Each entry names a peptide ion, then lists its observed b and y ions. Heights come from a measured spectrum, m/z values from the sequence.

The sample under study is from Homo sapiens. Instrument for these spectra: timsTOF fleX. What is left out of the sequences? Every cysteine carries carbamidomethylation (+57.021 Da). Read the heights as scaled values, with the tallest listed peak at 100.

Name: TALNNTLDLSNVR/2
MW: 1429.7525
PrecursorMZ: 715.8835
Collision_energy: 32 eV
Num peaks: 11
514.262 83 b5
588.346 26 y5
703.373 59 y6
728.394 27 b7
816.457 100 y7
843.421 87 b8
917.505 47 y8
956.505 44 b9
1031.548 51 y9
1145.591 59 y10
1258.675 44 y11

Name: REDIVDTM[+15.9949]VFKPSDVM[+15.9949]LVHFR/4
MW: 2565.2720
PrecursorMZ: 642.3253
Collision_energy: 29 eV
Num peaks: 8
459.246 46 y3
558.315 39 y4
608.811 50 y10(2+)
613.330 23 b5
728.357 27 b6
818.434 60 y6
825.396 100 b14(2+)
976.440 22 b8

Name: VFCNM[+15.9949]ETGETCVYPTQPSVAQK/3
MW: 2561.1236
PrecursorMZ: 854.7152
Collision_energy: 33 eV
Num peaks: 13
346.208 12 y3
445.277 82 y4
559.796 100 y10(2+)
629.362 79 y6
832.901 82 y15(2+)
955.521 64 y9
1021.464 80 y18(2+)
1084.407 45 b9
1118.584 68 y10
1185.455 32 b10
1345.486 12 b11
1444.554 12 b12
1607.617 63 b13

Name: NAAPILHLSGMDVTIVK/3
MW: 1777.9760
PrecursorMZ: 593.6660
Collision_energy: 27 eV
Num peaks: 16
359.206 40 b7(2+)
460.313 52 y4
600.326 35 y11(2+)
656.868 94 y12(2+)
674.408 36 y6
710.866 59 b14(2+)
713.410 52 y13(2+)
717.404 6 b7
761.937 100 y14(2+)
797.455 52 y15(2+)
805.449 15 y7
832.974 56 y16(2+)
862.470 37 y8
949.502 8 y9
1062.586 36 y10
1199.645 38 y11

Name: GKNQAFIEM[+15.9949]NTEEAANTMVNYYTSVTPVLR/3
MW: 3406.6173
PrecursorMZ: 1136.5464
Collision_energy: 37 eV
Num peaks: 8
484.324 39 y4
585.372 95 y5
822.427 76 y14(2+)
872.520 74 y8
933.420 32 b17(2+)
1015.007 25 y18(2+)
1035.583 75 y9
1187.073 100 y21(2+)

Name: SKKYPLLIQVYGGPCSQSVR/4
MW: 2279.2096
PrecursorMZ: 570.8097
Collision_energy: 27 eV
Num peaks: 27
274.187 40 y2
361.219 50 y3
417.200 87 y7(2+)
489.278 30 y4
507.293 56 b4
536.332 71 b9(2+)
555.753 71 y10(2+)
576.310 57 y5
585.866 79 b10(2+)
604.345 10 b5
667.398 52 b11(2+)
717.429 8 b6
724.419 75 b13(2+)
736.341 100 y6
772.945 50 b14(2+)
830.513 38 b7
833.393 50 y7
852.961 57 b15(2+)
887.469 20 y16(2+)
890.415 53 y8
943.598 29 b8
947.436 40 y9
960.506 48 b17(2+)
1071.656 46 b9
1110.500 8 y10
1170.724 8 b10
1209.568 27 y11

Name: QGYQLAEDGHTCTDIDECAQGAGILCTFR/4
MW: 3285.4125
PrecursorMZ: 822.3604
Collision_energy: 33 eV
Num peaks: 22
423.235 9 y3
477.209 51 b4
497.761 57 y9(2+)
561.790 90 y10(2+)
583.266 35 y4
590.293 40 b5
677.324 40 y12(2+)
696.350 72 y5
731.307 66 b13(2+)
741.845 45 y13(2+)
788.820 57 b14(2+)
809.434 43 y6
845.362 88 b15(2+)
866.455 79 y7
902.876 48 b16(2+)
937.492 36 y8
967.397 48 b17(2+)
994.514 60 y9
1047.412 46 b18(2+)
1082.931 100 b19(2+)
1175.471 63 b21(2+)
1193.609 23 y11

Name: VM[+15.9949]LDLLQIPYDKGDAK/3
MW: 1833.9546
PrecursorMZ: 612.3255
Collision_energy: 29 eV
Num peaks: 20
247.111 35 b2
447.222 36 y8(2+)
475.222 30 b4
503.764 42 y9(2+)
518.293 10 y5
588.306 22 b5
633.320 28 y6
680.877 42 y12(2+)
701.390 12 b6
738.391 31 y13(2+)
794.933 58 y14(2+)
796.384 28 y7
809.413 36 b14(2+)
829.449 37 b7
868.450 33 y15(2+)
893.436 100 y8
942.533 21 b8
1006.520 27 y9
1134.579 21 y10
1475.774 17 y13

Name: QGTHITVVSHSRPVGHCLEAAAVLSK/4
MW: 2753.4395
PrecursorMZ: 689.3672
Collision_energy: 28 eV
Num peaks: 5
517.334 93 y5
588.372 62 y6
788.451 100 y8
901.535 84 y9
1061.566 23 y10

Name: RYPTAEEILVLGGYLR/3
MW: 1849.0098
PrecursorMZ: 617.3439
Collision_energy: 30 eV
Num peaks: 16
424.201 78 b7(2+)
480.743 53 b8(2+)
508.288 56 y4
518.272 35 b4
537.285 33 b9(2+)
565.309 46 y5
586.819 33 b10(2+)
589.309 55 b5
678.393 53 y6
718.352 40 b6
777.462 100 y7
847.394 52 b7
890.546 20 y8
960.479 50 b8
1003.630 16 y9
1073.563 58 b9

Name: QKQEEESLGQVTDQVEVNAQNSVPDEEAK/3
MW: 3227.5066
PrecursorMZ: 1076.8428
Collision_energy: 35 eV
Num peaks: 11
628.810 73 b11(2+)
643.305 12 b5
688.315 100 y6
787.383 11 y7
874.415 27 y8
964.466 31 b17(2+)
988.458 90 y9
1129.033 63 y21(2+)
1178.057 60 b21(2+)
1271.107 67 b23(2+)
1301.597 33 y12